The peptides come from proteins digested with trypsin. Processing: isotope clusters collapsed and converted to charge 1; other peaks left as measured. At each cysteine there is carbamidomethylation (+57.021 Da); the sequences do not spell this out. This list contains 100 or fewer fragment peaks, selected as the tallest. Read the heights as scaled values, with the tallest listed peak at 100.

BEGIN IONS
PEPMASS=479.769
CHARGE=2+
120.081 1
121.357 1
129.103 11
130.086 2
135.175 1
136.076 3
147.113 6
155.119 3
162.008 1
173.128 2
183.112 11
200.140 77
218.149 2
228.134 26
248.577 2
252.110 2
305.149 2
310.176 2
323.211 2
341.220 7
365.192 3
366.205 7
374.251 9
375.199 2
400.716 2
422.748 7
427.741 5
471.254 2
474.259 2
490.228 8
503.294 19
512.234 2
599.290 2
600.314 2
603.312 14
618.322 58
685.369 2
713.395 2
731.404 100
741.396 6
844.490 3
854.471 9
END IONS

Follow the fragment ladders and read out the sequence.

Precursor at m/z 479.769 and 2+, hence neutral mass 957.523 Da.

y series, read from the C-terminus, beginning at water plus a proton (19.018):
y1 147.113: +128.095 = K
y3 374.251: +227.138 = possibly A + R, or L/I + N, or Q + V (order not shown)
y4 503.294: +129.043 = E
y5 618.322: +115.028 = D
y6 731.404: +113.082 = L/I
y7 844.490: +113.086 = L/I
Step from the last y ion to MH+: 114.04 = N

b series, N-terminal end first, starting from the mass of a proton (1.007):
b2 228.134: +227.127 = possibly A + R, or L/I + N, or Q + V (order not shown)
b3 341.220: +113.086 = L/I

Putting the steps together: NLLDE(227.138 Da)K. This is not a full sequence. Read L as L or I.

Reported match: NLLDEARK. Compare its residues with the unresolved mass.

Gap 227.138 -> AR (227.138)
Calculated mass 957.524 Da; observed 957.523 Da.

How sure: 99%
Peak labels:
y1-H2O 129.103
y1-NH3 130.086
y1 147.113
a2 200.140
b2 228.134
b3-H2O 323.211
b3 341.220
y6 2+ 366.205
y3 374.251
y7 2+ 422.748
precursor-NH3 2+ 471.254
y4 503.294
y5-H2O 600.314
y5 618.322
y6-H2O 713.395
y6 731.404
y7 844.490